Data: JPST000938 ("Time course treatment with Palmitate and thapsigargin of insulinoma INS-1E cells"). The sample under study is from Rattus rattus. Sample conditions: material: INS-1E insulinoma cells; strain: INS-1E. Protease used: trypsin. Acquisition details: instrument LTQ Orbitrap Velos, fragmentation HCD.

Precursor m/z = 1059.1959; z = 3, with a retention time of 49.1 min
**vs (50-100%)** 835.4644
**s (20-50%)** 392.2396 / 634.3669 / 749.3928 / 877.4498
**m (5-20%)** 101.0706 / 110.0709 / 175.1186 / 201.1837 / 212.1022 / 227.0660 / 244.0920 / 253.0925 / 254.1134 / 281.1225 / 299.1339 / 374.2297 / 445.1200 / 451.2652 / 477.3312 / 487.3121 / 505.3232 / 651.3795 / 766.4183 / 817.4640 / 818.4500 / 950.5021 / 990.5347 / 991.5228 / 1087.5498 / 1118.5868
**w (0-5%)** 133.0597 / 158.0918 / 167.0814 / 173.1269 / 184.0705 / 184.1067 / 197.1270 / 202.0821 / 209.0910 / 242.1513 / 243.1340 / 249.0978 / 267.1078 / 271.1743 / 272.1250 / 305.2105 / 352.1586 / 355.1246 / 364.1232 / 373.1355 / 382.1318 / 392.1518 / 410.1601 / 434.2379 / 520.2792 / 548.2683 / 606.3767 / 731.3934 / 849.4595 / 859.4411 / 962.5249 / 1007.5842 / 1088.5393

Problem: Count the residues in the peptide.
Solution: 27 residues long.

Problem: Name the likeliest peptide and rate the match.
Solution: [iTRAQ8plex]-SIEDQLQPNSASGSGALEHDPSSIYLR
Conf.: secure

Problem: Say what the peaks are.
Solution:
175.1186 y1
451.2652 y3
651.3795 y5
835.4644 y7
950.5021 y8
1087.5498 y9
392.2396 b1
505.3232 b2
634.3669 b3
749.3928 b4
877.4498 b5
990.5347 b6
1118.5868 b7
158.0918 y1-17
271.1743 y2-17
434.2379 y3-17
817.4640 y7-18
818.4500 y7-17
487.3121 b2-18
731.3934 b4-18
859.4411 b5-18
477.3312 a2
606.3767 a3
849.4595 a5
184.0705 internal NS-18
184.1067 internal PN-28
202.0821 internal NS
212.1022 internal PN
242.1513 internal QL
243.1340 internal IE
244.0920 internal DQ
249.0978 internal EH-18
253.0925 internal HD
254.1134 internal PSS-18
267.1078 internal EH
272.1250 internal PSS
281.1225 internal PNS-18
299.1339 internal PNS
355.1246 internal EDQ-18
364.1232 internal EHD-18
373.1355 internal EDQ
382.1318 internal EHD
548.2683 internal PSSIY
101.0706 immonium Q
110.0709 immonium H
305.2105 tag ion
991.5228 b6 13C
1088.5393 y9 13C

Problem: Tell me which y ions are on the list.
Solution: y1, y3, y5, y7, y8 and y9.

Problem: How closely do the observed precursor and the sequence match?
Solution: We calculate m/z 1059.1985, so the error is -2.4 ppm.

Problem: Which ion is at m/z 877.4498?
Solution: mz=877.4498; ion=b5; description=the first 5 residues (SIEDQ), charge 1+

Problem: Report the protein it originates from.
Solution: HEAT repeat containing 5B (Heatr5b, A0ABK0LGW6, Rattus norvegicus), residues 745 to 771.